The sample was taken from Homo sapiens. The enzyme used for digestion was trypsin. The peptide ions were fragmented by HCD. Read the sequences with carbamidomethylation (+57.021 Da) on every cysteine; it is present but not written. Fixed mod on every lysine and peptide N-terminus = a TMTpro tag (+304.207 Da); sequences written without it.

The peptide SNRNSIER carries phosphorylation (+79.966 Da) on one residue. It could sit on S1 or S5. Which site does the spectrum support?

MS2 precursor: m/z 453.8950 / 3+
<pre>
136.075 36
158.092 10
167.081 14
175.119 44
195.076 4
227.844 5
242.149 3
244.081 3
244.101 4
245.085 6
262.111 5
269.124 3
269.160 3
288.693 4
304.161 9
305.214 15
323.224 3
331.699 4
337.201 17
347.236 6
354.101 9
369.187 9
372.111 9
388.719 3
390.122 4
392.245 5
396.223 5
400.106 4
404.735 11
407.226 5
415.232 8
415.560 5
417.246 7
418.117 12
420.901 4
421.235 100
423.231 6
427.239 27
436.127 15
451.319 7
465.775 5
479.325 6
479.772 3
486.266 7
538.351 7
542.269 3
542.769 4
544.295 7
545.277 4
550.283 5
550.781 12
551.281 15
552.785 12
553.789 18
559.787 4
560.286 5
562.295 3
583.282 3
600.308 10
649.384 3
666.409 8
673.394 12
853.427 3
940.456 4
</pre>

b3++ at 331.699, b4++ at 388.719 and b1 at 392.245 can be explained by S5 but not by S1. The site is S5, that is, SNRNS[Phospho]IER.

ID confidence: very high
Matched peaks: {"175.119": "y1", "304.161": "y2", "417.246": "y3", "392.245": "b1", "331.699": "b3++", "388.719": "b4++", "158.092": "y1-NH3", "486.266": "y4-H3PO4", "600.308": "y5-H3PO4", "423.231": "b5-H3PO4++", "479.772": "b6-H3PO4++", "544.295": "b7-H3PO4++", "421.235": "prec-H3PO4+++", "305.214": "cleaved tag"}